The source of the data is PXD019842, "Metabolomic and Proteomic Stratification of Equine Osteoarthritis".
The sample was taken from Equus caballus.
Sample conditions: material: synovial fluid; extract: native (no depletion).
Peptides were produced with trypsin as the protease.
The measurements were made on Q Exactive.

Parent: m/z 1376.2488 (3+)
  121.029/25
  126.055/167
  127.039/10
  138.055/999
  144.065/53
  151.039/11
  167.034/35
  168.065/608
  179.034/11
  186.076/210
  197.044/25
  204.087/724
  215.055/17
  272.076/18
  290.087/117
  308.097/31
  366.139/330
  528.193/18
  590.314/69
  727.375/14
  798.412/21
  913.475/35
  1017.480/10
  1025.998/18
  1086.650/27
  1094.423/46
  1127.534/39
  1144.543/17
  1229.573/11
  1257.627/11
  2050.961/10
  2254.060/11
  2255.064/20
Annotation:
590.314: y6
727.375: y7
798.412: y8
1144.543: y11
1257.627: y12
138.055: HexNAc fragment oxonium
144.065: HexNAc fragment oxonium
168.065: HexNAc-2H2O oxonium
186.076: HexNAc-H2O oxonium
204.087: HexNAc oxonium
366.139: HexHexNAc oxonium
528.193: Hex2HexNAc oxonium
1025.998: Y0(2+)
2254.060: Y1
2255.064: Y1 iso1
First choice: SSLNQTYIC[Carbamidomethyl]SVAHPASSTK plus an N-glycan near 2076 Da; its composition is open (good)
Neutral mass: 4125.725 Da